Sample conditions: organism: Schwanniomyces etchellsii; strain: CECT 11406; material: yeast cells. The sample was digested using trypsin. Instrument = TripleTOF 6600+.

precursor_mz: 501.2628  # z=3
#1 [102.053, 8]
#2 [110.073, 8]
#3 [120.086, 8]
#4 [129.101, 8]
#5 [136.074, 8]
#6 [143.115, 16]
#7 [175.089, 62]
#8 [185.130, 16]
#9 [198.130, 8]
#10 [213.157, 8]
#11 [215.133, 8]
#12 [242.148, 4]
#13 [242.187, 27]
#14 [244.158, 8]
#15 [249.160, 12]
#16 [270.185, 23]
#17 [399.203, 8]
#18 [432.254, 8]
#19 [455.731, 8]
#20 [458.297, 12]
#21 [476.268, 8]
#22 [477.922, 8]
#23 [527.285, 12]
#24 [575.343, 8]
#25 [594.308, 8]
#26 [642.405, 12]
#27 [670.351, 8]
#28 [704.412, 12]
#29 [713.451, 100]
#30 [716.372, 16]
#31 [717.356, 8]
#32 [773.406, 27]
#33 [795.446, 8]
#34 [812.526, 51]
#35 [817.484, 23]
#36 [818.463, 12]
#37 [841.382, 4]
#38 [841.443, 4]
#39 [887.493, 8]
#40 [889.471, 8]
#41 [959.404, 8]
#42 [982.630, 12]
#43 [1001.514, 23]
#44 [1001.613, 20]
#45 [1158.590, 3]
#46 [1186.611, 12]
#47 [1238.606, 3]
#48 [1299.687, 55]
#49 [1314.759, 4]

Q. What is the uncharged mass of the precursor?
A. First m/z − 1.00728, then × 3: 1500.767 Da.

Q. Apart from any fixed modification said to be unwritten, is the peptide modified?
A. The answer is no.

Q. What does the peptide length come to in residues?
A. 13 residues long.

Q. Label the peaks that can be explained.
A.
- 110.07: imm(H)
- 136.07: imm(Y)
- 175.09: a2
- 399.20: y3
- 455.73: y8++
- 716.37: y6
- 773.41: y7
- 1186.61: y10
- 1299.69: y11

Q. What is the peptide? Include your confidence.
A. AMLYLHGFGISHR [98%]

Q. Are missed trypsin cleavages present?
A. None.

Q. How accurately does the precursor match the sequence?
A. Using the theoretical m/z of 501.2626, one obtains an error of +0.4 ppm.

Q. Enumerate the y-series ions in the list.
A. y3, y6, y7, y8, y10 and y11.